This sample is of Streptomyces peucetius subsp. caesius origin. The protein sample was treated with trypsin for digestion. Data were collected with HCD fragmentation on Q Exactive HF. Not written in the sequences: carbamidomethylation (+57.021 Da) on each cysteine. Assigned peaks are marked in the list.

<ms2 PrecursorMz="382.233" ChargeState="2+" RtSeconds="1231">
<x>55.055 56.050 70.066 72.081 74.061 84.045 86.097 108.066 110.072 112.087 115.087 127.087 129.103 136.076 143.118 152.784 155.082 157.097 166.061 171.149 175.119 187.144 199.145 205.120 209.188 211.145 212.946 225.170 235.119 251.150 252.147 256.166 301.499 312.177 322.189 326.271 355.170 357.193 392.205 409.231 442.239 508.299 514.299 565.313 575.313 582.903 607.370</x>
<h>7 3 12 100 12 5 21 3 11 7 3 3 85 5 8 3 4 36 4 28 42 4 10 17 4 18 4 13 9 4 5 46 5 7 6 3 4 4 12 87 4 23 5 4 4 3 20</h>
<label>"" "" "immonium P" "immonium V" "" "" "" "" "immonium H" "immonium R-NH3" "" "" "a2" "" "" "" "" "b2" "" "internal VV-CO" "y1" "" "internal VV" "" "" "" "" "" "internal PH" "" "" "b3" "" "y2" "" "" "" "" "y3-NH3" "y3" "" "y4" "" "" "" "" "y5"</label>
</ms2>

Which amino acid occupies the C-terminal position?
Arginine, written R.

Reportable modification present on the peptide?
No reportable modification.

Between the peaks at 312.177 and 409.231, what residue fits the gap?
That is a gap of 97.054, so it matches proline (P) (residue mass 97.053).

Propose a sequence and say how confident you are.
GVVVPHR, firm

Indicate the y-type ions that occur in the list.
y1, y2, y3, y4 and y5.

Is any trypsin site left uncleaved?
No missed sites.

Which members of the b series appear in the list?
b2 and b3.

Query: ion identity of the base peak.
You are looking at immonium V at m/z 72.081, which corresponds to the immonium ion of valine.